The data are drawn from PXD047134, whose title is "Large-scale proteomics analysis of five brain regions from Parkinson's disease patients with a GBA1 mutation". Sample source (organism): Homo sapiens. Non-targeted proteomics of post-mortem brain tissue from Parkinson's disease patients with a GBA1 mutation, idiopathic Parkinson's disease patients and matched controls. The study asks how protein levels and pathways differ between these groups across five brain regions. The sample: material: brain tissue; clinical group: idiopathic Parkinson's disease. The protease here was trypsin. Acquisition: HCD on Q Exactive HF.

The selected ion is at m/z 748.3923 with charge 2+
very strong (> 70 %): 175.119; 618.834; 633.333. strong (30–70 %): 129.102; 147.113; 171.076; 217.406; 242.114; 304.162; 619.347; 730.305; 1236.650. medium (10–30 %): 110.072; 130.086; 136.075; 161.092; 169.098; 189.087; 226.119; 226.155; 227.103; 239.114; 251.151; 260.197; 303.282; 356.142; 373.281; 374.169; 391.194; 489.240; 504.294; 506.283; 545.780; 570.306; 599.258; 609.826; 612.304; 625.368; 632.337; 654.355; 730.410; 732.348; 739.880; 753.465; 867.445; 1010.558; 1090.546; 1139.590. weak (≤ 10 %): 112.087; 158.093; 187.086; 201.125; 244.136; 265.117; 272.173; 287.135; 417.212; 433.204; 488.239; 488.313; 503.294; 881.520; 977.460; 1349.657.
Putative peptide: TSAPEEQKHDLLK - 99%
PTMs: none | Formula: C64H106N18O23 | Calculated mass: 1494.7678 Da | Mass error: +1.5 ppm | Bond coverage: 11 of 12 | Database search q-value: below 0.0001 | From protein: Protein piccolo (PCLO, Q9Y6V0) | Location: 1254-1266 | Observed mass: 1494.770 Da | Order not fixed by the main ion series: T1-S2
Peak labels: 110.07 (immonium H); 129.10 (y1-H2O); 130.09 (y1-NH3); 147.11 (y1); 161.09 (a2); 169.10 (AP internal); 171.08 (b2-H2O); 189.09 (b2); 227.10 (PE internal); 242.11 (b3-H2O); 260.20 (y2); 373.28 (y3); 488.31 (y4); 570.31 (y9²⁺); 609.83 (y10-H2O²⁺); 618.83 (y10²⁺); 625.37 (y5); 654.36 (y11²⁺); 739.88 (prec-NH3²⁺); 753.47 (y6); 881.52 (y7); 1010.56 (y8); 1236.65 (y10); 1349.66 (b12)